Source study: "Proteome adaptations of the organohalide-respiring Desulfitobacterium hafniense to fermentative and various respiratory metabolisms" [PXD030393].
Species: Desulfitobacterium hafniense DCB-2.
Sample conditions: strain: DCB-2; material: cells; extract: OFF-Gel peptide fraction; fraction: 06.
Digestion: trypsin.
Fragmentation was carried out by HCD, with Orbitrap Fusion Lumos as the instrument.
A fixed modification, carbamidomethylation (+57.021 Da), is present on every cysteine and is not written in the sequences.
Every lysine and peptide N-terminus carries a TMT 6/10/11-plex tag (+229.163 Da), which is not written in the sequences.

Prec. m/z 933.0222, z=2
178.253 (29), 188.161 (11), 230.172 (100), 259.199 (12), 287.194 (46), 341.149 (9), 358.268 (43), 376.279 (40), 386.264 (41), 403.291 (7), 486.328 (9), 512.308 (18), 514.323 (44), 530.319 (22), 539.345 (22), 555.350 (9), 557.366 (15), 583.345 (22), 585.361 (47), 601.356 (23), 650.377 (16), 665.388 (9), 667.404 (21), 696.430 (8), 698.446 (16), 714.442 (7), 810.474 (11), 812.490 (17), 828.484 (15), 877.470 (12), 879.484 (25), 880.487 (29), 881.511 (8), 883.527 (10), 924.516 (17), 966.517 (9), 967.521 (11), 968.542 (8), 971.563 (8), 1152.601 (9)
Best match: no confident match
Precursor neutral mass: 1864.030 Da